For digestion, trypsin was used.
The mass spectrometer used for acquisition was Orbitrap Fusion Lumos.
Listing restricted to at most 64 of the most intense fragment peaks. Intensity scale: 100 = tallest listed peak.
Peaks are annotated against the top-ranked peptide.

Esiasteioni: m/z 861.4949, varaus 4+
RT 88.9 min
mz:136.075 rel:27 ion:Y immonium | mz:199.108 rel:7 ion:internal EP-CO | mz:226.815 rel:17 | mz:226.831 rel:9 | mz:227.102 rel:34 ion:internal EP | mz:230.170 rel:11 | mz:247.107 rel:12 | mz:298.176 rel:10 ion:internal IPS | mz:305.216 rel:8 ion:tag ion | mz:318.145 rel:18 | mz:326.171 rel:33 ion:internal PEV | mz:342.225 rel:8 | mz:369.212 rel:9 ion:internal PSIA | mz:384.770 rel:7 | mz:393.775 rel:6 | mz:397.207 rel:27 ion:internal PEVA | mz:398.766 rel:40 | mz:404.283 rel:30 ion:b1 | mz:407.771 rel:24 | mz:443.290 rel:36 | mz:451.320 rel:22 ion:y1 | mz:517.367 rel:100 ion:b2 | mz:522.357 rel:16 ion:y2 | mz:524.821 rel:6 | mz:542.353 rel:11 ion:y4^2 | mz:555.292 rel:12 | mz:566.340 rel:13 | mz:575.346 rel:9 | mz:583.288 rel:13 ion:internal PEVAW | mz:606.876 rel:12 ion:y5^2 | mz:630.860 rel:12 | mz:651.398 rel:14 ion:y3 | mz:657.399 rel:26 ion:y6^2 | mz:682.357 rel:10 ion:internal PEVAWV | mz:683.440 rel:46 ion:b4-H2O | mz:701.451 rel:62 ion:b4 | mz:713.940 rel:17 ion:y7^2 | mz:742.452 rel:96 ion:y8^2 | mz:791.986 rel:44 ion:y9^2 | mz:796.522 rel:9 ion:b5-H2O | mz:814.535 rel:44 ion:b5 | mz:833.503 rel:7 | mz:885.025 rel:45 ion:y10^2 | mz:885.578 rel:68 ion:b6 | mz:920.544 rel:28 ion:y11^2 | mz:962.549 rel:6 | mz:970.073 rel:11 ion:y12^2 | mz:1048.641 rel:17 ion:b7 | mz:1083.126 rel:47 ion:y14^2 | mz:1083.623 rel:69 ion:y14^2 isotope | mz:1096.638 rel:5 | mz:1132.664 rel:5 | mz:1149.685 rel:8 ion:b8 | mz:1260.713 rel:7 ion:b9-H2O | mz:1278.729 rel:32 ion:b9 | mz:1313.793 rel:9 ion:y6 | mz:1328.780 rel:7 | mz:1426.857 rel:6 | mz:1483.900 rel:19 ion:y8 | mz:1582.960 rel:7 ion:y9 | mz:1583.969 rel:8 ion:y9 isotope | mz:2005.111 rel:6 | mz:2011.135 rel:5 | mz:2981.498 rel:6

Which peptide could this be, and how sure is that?
(+304.21)-VIPSIAYTEPEVAWVGLTEK(+304.21)EAK(+304.21) (99%)

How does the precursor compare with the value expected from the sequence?
The theoretical value, m/z 861.4968, yields a relative error of -2.2 ppm.

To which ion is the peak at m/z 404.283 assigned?
Identity of m/z 404.283: b1 - the first residue (V), charge 1+.

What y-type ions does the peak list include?
y1, y2, y3, y4, y5, y6, y7, y8, y9, y10, y11, y12 and y14.